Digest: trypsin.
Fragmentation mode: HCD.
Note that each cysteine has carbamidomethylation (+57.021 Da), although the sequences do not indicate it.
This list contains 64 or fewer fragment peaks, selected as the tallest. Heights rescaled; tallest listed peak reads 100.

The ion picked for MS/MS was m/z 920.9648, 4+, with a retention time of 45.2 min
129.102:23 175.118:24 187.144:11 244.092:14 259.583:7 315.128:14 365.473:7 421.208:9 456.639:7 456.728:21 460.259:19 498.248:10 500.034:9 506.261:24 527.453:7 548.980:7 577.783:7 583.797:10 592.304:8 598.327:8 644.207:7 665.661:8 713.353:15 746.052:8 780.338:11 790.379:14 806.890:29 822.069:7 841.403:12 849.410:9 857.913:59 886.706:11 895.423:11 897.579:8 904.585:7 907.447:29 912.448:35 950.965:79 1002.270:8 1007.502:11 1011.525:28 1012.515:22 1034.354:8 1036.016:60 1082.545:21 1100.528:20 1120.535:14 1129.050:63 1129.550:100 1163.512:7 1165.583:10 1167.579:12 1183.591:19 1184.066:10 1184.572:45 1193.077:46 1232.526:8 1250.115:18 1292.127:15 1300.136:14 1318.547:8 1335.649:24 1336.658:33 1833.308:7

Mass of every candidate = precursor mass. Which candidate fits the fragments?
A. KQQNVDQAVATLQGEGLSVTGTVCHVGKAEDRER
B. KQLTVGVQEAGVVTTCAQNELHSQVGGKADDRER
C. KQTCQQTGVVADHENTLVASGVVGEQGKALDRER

A
Count of matched b and y ions: 23 for A, 3 for B and 3 for C.

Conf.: confident, 99%
Labelled peaks: 1129.550 y21^2+ 13C, 950.965 y17^2+, 1129.050 y21^2+, 1036.016 y19^2+, 857.913 y15^2+, 1193.077 y22^2+, 1184.572 y22-NH3^2+, 912.448 b8, 907.447 y16^2+, 1011.525 b9, 175.118 y1, 506.261 b9^2+, 1335.649 y25^2+, 456.728 b8^2+, 1082.545 b10, 1100.528 y20^2+, 460.259 y3, 1183.591 b11, 713.353 b6, 1120.535 y21-NH3^2+, 244.092 internal-DQ, 315.128 internal-DQA, 1300.136 y24^2+, 841.403 b7, 895.423 b8-NH3, 1007.502 y18^2+, 1184.066 y22-H2O^2+, 1165.583 b11-H2O, 583.797 b11-NH3^2+, 421.208 b7^2+, 598.327 b5, 592.304 b11^2+